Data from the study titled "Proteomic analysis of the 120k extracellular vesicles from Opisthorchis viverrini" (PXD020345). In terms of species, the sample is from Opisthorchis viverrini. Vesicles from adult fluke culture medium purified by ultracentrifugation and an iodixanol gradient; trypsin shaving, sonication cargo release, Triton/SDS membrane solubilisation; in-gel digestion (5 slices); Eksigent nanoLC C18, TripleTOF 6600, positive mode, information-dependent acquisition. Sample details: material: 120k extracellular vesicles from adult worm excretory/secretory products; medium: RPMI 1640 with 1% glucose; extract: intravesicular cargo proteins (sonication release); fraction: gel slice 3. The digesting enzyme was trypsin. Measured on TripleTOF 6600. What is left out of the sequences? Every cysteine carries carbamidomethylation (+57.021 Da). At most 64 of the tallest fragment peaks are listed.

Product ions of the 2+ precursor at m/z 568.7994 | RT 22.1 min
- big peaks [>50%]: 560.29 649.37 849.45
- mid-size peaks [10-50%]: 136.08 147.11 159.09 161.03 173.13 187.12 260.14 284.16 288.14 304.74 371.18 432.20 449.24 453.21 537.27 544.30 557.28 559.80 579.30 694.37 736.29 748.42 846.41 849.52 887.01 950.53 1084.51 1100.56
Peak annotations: 649.37 is y6, 560.29 is precursor-NH3 2+, 849.45 is y8, 449.24 is y4, 288.14 is b2, 748.42 is y7, 159.09 is a1, 950.53 is y9, 557.28 is b5-H2O, 371.18 is b3-H2O, 147.11 is y1, 260.14 is a2, 432.20 is y4-NH3, 544.30 is y5-H2O, 559.80 is precursor-H2O 2+
Shortlist:
* WTTVSLTSNK, 0.99
Molecular formula: C50H81N13O17; Precursor error: -2.7 ppm; Explained intensity: 59%; Bonds covered: 6 of 9; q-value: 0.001; Measured neutral mass: 1135.584 Da